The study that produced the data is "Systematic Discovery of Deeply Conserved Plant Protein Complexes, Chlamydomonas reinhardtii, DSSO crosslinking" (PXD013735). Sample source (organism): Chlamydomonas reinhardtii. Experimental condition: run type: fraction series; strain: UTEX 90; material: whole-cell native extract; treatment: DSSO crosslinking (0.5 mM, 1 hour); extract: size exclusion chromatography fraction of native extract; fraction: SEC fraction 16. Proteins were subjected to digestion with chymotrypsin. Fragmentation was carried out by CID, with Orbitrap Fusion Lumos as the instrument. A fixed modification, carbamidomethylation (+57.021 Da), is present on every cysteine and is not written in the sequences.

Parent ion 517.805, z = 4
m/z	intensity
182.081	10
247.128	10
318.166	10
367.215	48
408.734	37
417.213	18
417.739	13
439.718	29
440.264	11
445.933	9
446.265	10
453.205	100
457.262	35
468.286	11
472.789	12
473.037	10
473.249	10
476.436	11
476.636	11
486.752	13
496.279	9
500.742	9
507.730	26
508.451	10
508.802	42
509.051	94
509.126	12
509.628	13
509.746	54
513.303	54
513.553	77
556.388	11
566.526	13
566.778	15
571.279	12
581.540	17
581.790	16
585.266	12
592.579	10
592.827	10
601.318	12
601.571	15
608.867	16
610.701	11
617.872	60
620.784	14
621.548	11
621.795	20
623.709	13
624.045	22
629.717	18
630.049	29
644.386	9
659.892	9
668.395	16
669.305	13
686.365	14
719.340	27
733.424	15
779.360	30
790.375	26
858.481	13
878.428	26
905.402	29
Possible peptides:
  HTKSNAVRIVKTPGGKLVY (prob. 90%)
Elemental formula: C93H158N28O25
Theoretical neutral mass: 2067.1953 Da
Intensity explained: 27%
Bond coverage: 5 of 18
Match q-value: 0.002
Precursor neutral mass: 2067.191 Da
Labelled peaks: 182.081 = y(1), 408.734 = y(8)-H2O²⁺, 417.739 = y(8)²⁺, 445.933 = b(12)³⁺, 446.265 = b(12)³⁺ M+1, 513.303 = p-H2O⁴⁺, 513.553 = p-NH3⁴⁺, 608.867 = b(11)-H2O²⁺, 610.701 = y(17)³⁺, 617.872 = b(11)²⁺, 629.717 = b(18)³⁺, 630.049 = b(18)³⁺ M+1, 644.386 = y(18)³⁺, 668.395 = b(12)²⁺, 733.424 = y(7)